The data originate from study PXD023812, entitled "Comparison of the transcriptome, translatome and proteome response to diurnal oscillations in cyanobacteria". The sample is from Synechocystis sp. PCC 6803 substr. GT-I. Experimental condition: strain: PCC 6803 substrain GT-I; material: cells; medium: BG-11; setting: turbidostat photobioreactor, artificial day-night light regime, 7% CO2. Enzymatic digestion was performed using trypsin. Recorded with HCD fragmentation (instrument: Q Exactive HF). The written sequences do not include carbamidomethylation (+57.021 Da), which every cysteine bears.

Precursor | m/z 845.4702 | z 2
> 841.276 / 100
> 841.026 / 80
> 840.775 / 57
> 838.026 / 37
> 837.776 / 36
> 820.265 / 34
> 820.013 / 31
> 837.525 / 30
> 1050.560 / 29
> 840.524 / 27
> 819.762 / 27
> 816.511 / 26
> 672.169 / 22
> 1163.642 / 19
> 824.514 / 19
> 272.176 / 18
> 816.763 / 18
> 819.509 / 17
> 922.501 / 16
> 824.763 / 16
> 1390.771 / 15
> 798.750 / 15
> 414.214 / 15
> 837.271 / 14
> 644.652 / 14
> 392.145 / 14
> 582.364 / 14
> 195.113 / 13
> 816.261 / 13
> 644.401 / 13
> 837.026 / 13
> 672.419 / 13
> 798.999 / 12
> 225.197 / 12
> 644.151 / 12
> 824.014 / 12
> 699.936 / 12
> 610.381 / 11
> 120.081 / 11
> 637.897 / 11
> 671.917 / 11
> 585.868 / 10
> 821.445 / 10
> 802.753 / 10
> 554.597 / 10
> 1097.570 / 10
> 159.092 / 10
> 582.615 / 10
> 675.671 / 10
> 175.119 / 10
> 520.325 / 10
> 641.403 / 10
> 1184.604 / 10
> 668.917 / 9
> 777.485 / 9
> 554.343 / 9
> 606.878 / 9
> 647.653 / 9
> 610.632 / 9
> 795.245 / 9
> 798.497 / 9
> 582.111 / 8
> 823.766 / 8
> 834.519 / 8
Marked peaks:
ion	m/z
y_1	175.119
y_6	821.445
y_7	922.501
y_8	1050.560
y_9	1163.642
y_11	1390.771
b_3	414.214
a_2	272.176
imm W	159.092
Proposed peptide: WLNLLQTYLEQLR, probable, 90%
Mods: none
Molecular formula: C79H124N20O21
Calculated monoisotopic mass: 1688.9250 Da
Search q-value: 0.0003
Protein: Exodeoxyribonuclease III (xthA, P74492)